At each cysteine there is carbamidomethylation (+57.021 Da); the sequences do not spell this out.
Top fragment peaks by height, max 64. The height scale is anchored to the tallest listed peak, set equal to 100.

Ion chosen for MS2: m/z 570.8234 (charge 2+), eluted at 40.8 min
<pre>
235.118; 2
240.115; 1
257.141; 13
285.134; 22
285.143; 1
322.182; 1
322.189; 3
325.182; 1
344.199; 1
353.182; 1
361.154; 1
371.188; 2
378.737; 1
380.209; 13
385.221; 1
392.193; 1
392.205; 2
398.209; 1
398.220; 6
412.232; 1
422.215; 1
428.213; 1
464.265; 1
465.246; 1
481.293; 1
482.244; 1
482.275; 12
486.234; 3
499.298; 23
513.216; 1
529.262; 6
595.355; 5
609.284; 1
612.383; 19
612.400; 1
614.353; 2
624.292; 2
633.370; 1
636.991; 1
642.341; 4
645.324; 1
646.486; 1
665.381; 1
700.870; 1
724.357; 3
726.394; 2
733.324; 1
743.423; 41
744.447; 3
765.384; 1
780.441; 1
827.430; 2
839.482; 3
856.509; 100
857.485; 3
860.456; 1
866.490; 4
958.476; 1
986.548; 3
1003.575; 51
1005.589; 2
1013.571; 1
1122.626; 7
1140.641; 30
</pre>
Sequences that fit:
1. HFIMLPLNR (99%)
Calculated monoisotopic mass: 1139.6274 Da
Precursor mass error: +4.3 ppm
Explained intensity: 82%
Protein's organism: Chryseobacterium nematophagum
Neutral mass: 1139.632 Da
Peak assignments: 257.141 -> a2+, 285.134 -> b2+, 380.209 -> b3-H2O+, 385.221 -> y3-NH3+, 398.220 -> b3+, 482.275 -> y4-NH3+, 499.298 -> y4+, 529.262 -> b4+, 595.355 -> y5-NH3+, 612.383 -> y5+, 642.341 -> b5+, 726.394 -> y6-NH3+, 743.423 -> y6+, 839.482 -> y7-NH3+, 856.509 -> y7+, 986.548 -> y8-NH3+, 1003.575 -> y8+, 1140.641 -> prec+

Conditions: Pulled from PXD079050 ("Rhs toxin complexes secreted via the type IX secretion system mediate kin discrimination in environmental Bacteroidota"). The specimen is from Chryseobacterium nematophagum. Conditions of this sample: material: culture supernatant (secreted proteins); time: overnight culture; extract: TCA precipitation. Digested with trypsin. Recorded on timsTOF HT.